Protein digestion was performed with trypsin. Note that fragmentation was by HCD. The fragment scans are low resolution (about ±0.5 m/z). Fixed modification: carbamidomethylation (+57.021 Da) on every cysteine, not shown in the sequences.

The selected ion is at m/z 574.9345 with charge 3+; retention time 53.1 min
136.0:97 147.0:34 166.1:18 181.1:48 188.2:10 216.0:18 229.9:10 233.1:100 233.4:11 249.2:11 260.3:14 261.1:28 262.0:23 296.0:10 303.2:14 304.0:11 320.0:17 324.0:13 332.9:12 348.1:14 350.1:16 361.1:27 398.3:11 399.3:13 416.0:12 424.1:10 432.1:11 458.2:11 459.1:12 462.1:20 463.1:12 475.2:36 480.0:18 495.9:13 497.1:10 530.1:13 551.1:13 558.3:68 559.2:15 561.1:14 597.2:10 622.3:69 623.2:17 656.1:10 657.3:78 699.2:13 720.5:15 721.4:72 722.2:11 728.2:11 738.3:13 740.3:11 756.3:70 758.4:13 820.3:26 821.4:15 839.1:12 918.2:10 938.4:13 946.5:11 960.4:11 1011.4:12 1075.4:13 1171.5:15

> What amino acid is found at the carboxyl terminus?
Residue: lysine (K).

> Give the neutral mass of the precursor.
The m/z less the proton mass (1.00728), all multiplied by 3, is 1721.782 Da.

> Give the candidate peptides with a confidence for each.
FLYCDGM(+15.99)VVM(+15.99)NTLK
Conf.: confident, 99%
Also possible: none found

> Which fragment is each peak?
147.0 → y1
260.3 → y2
181.1 → y3++
475.2 → y4
622.3 → y5
721.4 → y6
820.3 → y7
261.1 → b2
699.2 → b5
756.3 → b6
458.2 → y4-NH3
738.3 → b6-H2O
233.1 → a2
728.2 → a6
361.1 → y3 or y6++
136.0 → imm. Y
623.2 → y5 iso1
722.2 → y6 iso1
821.4 → y7 iso1